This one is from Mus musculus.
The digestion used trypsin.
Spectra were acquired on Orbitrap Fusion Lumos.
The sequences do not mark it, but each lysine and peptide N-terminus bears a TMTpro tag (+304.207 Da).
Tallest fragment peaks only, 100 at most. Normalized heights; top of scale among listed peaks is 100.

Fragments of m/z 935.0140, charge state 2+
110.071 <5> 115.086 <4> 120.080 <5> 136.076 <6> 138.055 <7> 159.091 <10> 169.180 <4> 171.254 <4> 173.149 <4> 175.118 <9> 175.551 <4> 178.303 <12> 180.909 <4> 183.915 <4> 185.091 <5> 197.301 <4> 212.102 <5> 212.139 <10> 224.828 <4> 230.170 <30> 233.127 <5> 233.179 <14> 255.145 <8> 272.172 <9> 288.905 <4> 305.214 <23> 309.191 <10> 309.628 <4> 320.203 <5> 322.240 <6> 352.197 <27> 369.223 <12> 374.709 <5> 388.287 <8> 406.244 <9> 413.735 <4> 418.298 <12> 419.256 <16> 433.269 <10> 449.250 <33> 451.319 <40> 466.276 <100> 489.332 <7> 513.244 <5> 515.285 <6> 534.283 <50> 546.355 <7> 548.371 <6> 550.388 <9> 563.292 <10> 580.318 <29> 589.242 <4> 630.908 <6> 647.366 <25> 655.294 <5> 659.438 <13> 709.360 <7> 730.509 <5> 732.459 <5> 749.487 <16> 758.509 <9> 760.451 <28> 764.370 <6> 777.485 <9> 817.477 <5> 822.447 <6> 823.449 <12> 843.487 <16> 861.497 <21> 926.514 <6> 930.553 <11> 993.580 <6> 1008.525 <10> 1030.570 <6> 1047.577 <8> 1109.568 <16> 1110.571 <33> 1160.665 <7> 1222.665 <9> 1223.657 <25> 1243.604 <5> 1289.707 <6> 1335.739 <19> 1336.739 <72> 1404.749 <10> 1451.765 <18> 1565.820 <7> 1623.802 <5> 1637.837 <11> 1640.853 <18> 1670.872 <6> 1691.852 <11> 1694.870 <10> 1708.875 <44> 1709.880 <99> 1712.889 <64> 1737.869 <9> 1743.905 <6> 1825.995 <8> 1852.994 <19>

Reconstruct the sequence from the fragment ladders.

Precursor at m/z 935.0140 and 2+, hence neutral mass 1868.013 Da.

y series, read from the C-terminus, beginning at water plus a proton (19.018):
y1 175.118: +156.100 = R
y2 272.172: +97.054 = P
y3 369.223: +97.051 = P
y4 466.276: +97.053 = P
y5 580.318: +114.042 = N
y6 709.360: +129.042 = E
y7 822.447: +113.087 = L/I
y8 1008.525: +186.078 = W
y9 1109.568: +101.043 = T
y10 1222.665: +113.097 = L/I
y11 1335.739: +113.074 = L/I
Gap from the last y ion to MH+: 533.28 = perhaps D + N, after taking off the terminal +304.21 (order unknown)

Series: b; read from: N-terminus; start: a proton (1.007):
b1 419.256: +418.249 = N with the terminal +304.21
b2 534.283: +115.027 = D
b3 647.366: +113.083 = L/I
b4 760.451: +113.085 = L/I
b5 861.497: +101.046 = T
b6 1047.577: +186.080 = W
b7 1160.665: +113.088 = L/I
b8 1289.707: +129.042 = E

The spectrum is assigned to NDLLTWIENPPPR, calculated mass 1868.012 Da. The mass differences alone cannot distinguish L from I.

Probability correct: 99%
Interpreted peaks:
- 159.091: immonium W
- 175.118: y1+
- 255.145: y2-NH3+
- 272.172: y2+
- 305.214: intact tag
- 352.197: y3-NH3+
- 369.223: y3+
- 419.256: b1+
- 449.250: y4-NH3+
- 466.276: y4+
- 534.283: b2+
- 563.292: y5-NH3+
- 580.318: y5+
- 647.366: b3+
- 709.360: y6+
- 732.459: a4+
- 760.451: b4+
- 822.447: y7+
- 843.487: b5-H2O+
- 861.497: b5+
- 1008.525: y8+
- 1047.577: b6+
- 1109.568: y9+
- 1160.665: b7+
- 1222.665: y10+
- 1289.707: b8+
- 1335.739: y11+